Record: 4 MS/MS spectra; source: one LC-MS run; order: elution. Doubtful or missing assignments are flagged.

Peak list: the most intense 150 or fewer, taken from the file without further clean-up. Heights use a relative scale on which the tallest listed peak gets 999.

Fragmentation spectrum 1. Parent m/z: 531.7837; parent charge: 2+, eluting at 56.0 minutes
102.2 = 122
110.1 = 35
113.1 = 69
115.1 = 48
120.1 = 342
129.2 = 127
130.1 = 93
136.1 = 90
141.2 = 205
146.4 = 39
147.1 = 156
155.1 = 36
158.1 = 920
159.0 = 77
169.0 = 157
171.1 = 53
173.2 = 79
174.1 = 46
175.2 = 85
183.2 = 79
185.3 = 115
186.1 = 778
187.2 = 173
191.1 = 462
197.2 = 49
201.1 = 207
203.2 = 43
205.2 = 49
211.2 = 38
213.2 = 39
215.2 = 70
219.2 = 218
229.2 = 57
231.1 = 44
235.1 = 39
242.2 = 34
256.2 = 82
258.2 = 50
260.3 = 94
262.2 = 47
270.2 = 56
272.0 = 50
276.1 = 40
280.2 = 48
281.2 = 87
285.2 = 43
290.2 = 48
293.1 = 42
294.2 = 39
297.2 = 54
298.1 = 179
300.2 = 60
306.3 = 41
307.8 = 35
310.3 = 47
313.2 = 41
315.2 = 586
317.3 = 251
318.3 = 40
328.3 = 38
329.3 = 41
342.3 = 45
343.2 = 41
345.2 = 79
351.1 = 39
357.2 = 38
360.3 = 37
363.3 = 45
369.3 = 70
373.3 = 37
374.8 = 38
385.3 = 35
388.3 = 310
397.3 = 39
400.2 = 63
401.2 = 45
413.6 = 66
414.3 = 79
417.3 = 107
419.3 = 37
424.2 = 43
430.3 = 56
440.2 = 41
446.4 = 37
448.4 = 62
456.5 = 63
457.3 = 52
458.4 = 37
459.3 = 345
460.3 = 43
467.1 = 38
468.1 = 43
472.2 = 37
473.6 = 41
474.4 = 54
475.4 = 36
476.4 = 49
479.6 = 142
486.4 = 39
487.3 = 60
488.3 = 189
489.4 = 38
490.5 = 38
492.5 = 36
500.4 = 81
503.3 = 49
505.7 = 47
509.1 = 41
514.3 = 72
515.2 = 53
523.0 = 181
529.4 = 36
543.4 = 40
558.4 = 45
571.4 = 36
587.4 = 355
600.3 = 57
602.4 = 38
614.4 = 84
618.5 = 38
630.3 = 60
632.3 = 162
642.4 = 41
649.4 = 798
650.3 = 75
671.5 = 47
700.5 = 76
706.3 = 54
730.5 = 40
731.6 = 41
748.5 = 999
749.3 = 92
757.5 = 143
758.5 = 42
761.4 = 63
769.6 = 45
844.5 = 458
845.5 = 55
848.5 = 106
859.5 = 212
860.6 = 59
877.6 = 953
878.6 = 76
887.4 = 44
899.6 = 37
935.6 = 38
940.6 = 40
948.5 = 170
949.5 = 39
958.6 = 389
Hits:
* NAEVW(kyn)AAGLK (90%)
Chemical formula: C47H75N13O15 | Calculated monoisotopic mass: 1061.5506 Da | Error: +2.2 ppm | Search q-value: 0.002
Ion assignments: 129.2 -> y1-H2O, 147.1 -> y1, 158.1 -> a2, 169.0 -> b2-NH3, 186.1 -> b2, 242.2 -> y2-H2O, 260.3 -> y2, 297.2 -> b3-H2O, 298.1 -> b3-NH3, 300.2 -> y3-NH3, 315.2 -> b3, 317.3 -> y3, 388.3 -> y4, 397.3 -> b4-NH3, 414.3 -> b4, 459.3 -> y5, 460.3 -> y5 isotope, 523.0 -> prec-H2O 2+, 649.4 -> y6, 650.3 -> y6 isotope, 748.5 -> y7, 749.3 -> y7 isotope, 859.5 -> y8-H2O, 877.6 -> y8, 878.6 -> y8 isotope, 948.5 -> y9, 949.5 -> y9 isotope

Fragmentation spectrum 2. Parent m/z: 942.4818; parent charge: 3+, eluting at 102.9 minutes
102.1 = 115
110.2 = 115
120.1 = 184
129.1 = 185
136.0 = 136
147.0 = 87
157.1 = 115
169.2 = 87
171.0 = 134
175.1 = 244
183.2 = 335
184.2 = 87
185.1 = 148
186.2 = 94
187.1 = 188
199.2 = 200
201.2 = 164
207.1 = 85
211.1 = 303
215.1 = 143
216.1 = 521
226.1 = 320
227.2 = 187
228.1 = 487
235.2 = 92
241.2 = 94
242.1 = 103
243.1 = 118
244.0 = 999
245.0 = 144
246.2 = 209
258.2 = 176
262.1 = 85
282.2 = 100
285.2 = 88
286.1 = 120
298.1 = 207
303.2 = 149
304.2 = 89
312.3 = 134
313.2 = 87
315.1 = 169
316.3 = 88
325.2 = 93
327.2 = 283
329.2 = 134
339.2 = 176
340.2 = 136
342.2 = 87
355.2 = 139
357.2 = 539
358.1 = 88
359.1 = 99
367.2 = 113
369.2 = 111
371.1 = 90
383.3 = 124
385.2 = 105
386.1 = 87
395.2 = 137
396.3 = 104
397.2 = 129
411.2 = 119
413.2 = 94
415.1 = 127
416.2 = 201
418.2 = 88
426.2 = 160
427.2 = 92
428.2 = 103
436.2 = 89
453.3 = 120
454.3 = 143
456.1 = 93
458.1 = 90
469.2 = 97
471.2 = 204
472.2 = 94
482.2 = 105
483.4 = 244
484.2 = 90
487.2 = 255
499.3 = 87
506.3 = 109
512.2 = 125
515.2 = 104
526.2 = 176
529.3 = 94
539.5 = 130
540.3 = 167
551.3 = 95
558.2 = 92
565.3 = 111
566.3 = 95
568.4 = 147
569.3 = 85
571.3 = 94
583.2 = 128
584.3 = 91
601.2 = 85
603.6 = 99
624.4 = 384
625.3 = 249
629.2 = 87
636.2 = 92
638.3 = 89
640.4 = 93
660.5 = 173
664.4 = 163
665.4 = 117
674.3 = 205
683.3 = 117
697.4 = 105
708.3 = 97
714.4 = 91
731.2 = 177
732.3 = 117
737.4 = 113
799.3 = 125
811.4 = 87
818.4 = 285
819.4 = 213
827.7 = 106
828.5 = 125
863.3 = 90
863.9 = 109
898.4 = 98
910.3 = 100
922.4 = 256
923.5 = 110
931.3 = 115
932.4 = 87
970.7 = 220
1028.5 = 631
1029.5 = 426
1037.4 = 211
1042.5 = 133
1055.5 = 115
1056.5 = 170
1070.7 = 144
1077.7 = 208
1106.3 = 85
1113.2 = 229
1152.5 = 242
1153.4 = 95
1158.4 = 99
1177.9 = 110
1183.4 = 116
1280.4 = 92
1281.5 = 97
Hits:
* NELNEAAETLANFLKDEANIHAIQR isolated at M+1 (98%)
Chemical formula: C121H194N36O42 | Calculated monoisotopic mass: 2823.4151 Da | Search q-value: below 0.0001
Ion assignments: 120.1 -> imm. F, 157.1 -> y1-H2O, 175.1 -> y1, 216.1 -> a2, 226.1 -> b2-H2O, 244.0 -> b2, 285.2 -> y2-H2O, 286.1 -> y2-NH3, 303.2 -> y2, 357.2 -> b3, 358.1 -> b3 isotope, 416.2 -> y3, 471.2 -> b4, 487.2 -> y4, 583.2 -> b5-NH3, 624.4 -> y5, 737.4 -> y6, 922.4 -> y8, 923.5 -> y8 isotope, 1077.7 -> y19 2+, 1113.2 -> y20 2+

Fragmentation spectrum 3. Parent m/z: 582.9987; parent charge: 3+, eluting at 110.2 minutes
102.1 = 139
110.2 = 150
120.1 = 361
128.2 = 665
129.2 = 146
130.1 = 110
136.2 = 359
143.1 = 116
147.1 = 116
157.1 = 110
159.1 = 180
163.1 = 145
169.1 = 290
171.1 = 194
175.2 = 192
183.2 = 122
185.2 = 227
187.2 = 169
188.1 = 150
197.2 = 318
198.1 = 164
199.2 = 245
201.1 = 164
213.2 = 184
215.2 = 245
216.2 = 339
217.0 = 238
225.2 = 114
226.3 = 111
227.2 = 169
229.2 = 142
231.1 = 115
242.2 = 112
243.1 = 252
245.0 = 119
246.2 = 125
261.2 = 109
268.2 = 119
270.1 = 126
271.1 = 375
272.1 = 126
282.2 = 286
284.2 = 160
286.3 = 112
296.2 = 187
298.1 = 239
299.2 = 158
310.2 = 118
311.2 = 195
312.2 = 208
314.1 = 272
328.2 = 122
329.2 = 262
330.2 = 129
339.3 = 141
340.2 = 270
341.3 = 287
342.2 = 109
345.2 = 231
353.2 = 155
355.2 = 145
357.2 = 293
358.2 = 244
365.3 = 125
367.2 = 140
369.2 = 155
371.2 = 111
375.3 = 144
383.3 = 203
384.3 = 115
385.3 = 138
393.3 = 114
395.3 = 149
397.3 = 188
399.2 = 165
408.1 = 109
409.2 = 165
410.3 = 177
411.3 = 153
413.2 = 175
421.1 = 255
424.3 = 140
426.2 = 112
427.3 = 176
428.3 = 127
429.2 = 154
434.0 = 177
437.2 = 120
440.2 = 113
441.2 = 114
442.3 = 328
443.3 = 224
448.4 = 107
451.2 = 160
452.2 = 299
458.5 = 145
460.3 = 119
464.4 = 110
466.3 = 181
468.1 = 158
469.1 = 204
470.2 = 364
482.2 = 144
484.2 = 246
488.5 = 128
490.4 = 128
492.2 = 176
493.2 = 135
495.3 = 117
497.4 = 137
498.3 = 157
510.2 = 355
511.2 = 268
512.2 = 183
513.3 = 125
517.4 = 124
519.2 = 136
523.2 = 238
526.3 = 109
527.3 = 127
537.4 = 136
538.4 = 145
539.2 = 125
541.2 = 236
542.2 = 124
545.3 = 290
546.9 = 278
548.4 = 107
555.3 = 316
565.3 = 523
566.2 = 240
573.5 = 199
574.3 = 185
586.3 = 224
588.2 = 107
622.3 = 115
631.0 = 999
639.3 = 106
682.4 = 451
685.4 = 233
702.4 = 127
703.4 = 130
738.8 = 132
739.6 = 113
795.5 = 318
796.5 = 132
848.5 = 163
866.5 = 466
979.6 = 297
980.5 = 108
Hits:
* (ac)-LDSEPALIALHSLLGR (90%)
Chemical formula: C78H131N21O24 | Calculated monoisotopic mass: 1745.9676 Da | Error: +3.8 ppm | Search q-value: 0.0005
Ion assignments: 128.2 -> a1, 136.2 -> b2 2+, 243.1 -> a2, 271.1 -> b2, 340.2 -> b3-H2O, 345.2 -> y3, 490.4 -> y9 2+, 545.3 -> y5, 546.9 -> y10 2+, 631.0 -> y12 2+, 682.4 -> y6, 795.5 -> y7, 866.5 -> y8, 979.6 -> y9, 980.5 -> y9 isotope

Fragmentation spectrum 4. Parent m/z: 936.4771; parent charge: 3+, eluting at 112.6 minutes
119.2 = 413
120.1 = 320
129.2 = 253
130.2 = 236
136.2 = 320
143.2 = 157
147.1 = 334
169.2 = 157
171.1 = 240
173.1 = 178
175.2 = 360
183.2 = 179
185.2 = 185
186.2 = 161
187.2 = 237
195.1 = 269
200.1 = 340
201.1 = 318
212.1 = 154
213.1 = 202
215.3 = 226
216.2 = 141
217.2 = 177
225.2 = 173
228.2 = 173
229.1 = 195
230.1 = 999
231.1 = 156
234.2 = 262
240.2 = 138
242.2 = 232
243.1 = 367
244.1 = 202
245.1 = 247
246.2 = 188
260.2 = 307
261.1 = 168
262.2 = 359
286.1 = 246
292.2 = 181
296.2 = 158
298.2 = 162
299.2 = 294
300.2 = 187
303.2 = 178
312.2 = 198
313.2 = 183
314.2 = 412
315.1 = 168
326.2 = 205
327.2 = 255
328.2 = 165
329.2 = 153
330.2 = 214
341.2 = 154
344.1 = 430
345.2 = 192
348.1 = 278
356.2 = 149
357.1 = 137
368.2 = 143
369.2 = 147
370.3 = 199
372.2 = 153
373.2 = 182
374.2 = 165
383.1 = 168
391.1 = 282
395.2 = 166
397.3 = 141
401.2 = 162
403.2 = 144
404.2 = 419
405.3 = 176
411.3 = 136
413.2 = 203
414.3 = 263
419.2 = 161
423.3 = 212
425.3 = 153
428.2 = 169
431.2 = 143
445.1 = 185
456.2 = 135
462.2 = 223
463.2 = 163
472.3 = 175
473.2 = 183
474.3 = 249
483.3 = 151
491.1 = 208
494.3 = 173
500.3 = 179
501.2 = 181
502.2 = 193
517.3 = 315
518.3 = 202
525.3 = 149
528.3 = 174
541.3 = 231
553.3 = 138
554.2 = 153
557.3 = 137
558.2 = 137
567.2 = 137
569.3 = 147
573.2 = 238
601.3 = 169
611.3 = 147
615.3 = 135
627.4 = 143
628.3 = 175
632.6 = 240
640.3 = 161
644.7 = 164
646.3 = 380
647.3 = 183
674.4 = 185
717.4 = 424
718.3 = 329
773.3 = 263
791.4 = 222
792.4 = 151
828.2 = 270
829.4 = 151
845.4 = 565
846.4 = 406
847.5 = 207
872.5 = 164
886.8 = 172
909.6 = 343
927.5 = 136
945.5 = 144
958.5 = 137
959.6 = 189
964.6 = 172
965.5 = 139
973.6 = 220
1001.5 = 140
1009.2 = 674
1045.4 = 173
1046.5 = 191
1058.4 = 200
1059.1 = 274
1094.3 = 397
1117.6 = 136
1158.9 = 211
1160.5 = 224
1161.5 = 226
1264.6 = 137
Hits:
* TQNFEAVAQYQFDFGLRPSIAYLK isolated at M+1 (60%)
* TQNFEAVAQ(deam)YQFDFGLRPSIAYLK (15%)
* TQNFEAVAQYQ(deam)FDFGLRPSIAYLK (10%)
Ion assignments for the leading candidate: 136.2 -> imm. Y, 147.1 -> y1, 212.1 -> b2-H2O or y3 2+, 230.1 -> b2, 260.2 -> y2, 344.1 -> b3, 423.3 -> y3, 491.1 -> b4, 494.3 -> y4, 791.4 -> y7, 828.2 -> y14 2+, 845.4 -> b14 2+, 909.6 -> y15 2+, 973.6 -> y16 2+, 1009.2 -> y17 2+, 1094.3 -> y19 2+, 1117.6 -> y10, 1158.9 -> y20 2+

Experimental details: Enzymatic digestion was performed using trypsin. Acquired on Orbitrap Fusion Lumos. Fragments were measured at unit resolution, so match them within 0.5 m/z.